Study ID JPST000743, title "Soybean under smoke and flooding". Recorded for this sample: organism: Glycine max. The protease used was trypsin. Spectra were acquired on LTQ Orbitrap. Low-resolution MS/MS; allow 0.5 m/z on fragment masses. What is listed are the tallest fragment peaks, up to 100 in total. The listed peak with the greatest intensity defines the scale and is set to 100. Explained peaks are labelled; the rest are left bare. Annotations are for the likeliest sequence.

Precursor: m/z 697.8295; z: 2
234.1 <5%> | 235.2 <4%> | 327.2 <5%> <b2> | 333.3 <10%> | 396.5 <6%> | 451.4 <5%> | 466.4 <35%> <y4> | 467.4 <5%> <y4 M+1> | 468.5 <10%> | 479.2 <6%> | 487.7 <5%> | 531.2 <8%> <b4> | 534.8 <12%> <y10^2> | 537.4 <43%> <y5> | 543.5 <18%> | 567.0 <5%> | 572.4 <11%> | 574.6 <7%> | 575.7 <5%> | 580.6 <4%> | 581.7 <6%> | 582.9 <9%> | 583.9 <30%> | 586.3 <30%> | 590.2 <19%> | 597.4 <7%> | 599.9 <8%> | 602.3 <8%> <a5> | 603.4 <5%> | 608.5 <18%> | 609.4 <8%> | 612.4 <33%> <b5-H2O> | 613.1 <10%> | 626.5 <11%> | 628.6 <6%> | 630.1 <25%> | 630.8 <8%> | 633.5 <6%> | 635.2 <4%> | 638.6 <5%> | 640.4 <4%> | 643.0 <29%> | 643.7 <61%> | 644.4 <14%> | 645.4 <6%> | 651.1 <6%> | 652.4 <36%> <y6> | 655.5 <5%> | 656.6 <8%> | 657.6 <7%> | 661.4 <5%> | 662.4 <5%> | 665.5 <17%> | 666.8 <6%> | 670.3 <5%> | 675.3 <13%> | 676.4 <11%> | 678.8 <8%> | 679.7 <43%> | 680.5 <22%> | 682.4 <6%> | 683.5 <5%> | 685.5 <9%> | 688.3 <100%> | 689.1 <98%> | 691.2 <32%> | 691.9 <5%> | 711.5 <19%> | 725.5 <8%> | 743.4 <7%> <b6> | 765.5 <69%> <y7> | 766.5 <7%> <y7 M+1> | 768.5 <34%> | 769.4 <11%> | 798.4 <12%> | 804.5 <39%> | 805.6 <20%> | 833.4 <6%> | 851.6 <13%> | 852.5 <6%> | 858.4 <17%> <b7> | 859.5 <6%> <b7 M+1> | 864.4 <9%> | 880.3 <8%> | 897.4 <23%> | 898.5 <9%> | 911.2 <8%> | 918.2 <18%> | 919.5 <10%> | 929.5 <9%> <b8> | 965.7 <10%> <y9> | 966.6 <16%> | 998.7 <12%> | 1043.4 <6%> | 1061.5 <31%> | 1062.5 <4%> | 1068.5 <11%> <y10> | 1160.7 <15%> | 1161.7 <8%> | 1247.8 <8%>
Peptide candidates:
- YYCTVIDAPGHR - high, 99%
Modified residues: none
Precursor error: -0.3 ppm
Explained intensity: 21%
Bonds covered: 7 of 11
Measured neutral mass: 1393.644 Da